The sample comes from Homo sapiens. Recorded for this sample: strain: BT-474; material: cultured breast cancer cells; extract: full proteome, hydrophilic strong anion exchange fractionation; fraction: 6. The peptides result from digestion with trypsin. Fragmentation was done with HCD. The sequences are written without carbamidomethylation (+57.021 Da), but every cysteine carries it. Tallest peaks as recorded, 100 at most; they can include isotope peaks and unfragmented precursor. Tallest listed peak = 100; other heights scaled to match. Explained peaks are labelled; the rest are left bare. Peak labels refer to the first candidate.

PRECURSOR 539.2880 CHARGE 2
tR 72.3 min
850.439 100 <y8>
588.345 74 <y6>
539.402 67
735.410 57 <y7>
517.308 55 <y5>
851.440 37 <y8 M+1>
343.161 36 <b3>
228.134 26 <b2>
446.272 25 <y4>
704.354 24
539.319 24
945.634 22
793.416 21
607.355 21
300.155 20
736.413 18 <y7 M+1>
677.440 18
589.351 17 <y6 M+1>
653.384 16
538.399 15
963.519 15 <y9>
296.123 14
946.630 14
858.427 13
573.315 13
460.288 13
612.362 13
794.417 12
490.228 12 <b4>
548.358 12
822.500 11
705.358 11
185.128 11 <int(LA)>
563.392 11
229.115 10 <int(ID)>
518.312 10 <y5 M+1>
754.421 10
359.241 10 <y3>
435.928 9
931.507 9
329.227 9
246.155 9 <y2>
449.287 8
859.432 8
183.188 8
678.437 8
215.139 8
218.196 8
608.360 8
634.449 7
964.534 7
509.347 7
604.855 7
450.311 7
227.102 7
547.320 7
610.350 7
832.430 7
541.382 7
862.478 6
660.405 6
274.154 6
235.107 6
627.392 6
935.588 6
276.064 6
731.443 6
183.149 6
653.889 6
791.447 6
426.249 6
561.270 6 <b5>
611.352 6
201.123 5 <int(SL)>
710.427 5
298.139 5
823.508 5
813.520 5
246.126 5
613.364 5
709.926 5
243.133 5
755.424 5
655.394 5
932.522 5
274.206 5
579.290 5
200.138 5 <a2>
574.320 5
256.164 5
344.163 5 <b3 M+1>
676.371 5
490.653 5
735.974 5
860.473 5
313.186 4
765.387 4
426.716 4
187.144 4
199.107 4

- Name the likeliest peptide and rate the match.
  [Carbamyl]-AIDFAASLAR - 99%